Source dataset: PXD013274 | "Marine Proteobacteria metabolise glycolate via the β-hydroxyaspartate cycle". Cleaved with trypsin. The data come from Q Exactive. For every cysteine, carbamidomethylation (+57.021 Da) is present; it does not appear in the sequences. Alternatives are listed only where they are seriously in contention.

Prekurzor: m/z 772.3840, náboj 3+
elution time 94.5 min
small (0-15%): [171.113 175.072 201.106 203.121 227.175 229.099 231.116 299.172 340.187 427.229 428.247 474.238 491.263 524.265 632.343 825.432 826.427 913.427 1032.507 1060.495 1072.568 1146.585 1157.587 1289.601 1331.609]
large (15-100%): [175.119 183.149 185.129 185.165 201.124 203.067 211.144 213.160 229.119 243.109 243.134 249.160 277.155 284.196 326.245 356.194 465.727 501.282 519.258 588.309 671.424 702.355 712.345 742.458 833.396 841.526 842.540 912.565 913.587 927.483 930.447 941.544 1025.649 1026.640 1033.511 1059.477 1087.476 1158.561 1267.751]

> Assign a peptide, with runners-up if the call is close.
ALTAALEEAGVMVEPMNSPSAAR - 0.99

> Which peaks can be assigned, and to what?
175.119  y1
185.129  b2
428.247  b5
465.727  y9++
501.282  y5
588.309  y6
702.355  y7
833.396  y8
913.427  y9-NH3
927.483  b10
930.447  y9
1157.587  b12
1158.561  y11
1289.601  y12

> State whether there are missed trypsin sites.
None.

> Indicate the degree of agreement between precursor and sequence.
The theoretical m/z is 772.3838, which gives an error of +0.2 ppm.

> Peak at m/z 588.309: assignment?
The ion at m/z 588.309 is y6, corresponding to the last 6 residues (SPSAAR), charge 1+.

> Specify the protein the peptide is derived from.
Mth938-like domain-containing protein (Pden_1414, A1B1X1), residues 77 to 99.